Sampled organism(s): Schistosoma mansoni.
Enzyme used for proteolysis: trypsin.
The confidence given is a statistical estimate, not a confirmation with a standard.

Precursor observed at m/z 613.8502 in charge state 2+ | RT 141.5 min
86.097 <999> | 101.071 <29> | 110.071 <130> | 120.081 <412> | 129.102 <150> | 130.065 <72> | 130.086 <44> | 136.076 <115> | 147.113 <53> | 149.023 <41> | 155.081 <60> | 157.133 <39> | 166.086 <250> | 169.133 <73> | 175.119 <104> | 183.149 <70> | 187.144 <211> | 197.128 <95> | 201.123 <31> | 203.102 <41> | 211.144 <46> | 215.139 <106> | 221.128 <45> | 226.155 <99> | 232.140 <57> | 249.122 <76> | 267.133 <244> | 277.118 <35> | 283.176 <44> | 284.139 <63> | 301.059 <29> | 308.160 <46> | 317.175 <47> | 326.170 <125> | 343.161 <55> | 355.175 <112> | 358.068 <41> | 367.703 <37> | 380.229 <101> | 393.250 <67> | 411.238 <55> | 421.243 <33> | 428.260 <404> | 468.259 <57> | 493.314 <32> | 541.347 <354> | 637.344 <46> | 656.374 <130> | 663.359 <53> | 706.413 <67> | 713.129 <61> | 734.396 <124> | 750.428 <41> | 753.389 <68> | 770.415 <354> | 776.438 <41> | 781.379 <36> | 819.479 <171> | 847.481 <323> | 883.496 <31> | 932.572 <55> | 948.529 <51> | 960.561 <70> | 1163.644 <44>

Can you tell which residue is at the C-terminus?
F, that is, phenylalanine.

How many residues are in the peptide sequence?
It contains 11 residues.

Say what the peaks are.
y_1 +F 166.09
y_2 +T 267.13
y_5 +WAL 637.34
y_6 +P 734.40
b_2 +IP 211.14
b_5 +GPK 493.31
b_7 +PW 776.44
b_8 +A 847.48
b_9 +L 960.56
y_2-H2O 249.12
a_2 183.15
a_9 932.57
internal GPK 283.18
internal PWA 355.18
internal PGPK 380.23
internal PWAL 468.26
internal PGPKPW 663.36
imm L/I 86.10
imm F 120.08

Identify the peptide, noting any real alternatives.
IPGPKPWALTF (good, 90%)

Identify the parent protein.
Fructose-bisphosphate aldolase (P53442), residues 290 to 300.

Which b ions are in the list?
b2, b5, b7, b8 and b9.

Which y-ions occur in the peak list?
y1, y2, y5 and y6.

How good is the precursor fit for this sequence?
m/z (calc) = 613.8502; error = -0.1 ppm.